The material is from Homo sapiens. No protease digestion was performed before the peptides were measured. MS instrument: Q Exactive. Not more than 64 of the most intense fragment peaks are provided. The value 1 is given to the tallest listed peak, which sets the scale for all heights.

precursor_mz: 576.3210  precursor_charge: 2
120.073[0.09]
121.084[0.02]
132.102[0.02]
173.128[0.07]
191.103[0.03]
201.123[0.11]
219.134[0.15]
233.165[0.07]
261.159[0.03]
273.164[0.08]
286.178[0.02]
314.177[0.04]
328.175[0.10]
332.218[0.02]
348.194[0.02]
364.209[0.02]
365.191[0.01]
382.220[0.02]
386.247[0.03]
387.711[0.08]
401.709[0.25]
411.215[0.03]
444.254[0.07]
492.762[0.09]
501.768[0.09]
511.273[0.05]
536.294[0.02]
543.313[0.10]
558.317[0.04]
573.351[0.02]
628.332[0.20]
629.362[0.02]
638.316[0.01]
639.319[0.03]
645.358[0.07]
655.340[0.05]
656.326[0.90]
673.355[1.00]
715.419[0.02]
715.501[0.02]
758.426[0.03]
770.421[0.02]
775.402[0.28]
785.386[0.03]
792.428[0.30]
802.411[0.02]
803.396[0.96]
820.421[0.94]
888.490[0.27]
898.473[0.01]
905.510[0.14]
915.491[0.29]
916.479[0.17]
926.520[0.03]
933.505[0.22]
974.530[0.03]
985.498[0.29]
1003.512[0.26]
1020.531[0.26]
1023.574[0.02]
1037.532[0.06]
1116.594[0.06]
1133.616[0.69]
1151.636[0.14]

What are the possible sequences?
{"QPRPGHFISI": "almost certain, 98%"}

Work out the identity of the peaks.
y1 (132.102) | y2-H2O (201.123) | y2 (219.134) | internal FI-CO (233.165) | internal FI (261.159) | b6-H2O++ (328.175) | y3 (332.218) | internal FIS (348.194) | b3-H2O (364.209) | b3-NH3 (365.191) | b3 (382.220) | b7-H2O++ (401.709) | b9-H2O++ (501.768) | b5 (536.294) | a6 (645.358) | b6-H2O (655.340) | b6-NH3 (656.326) | b6 (673.355) | y7 (770.421) | a7 (792.428) | b7-H2O (802.411) | b7-NH3 (803.396) | b7 (820.421) | a8 (905.510) | b8-H2O (915.491) | b8-NH3 (916.479) | y8 (926.520) | b8 (933.505) | b9-NH3 (1003.512) | b9 (1020.531) | y9 (1023.574) | precursor (1151.636)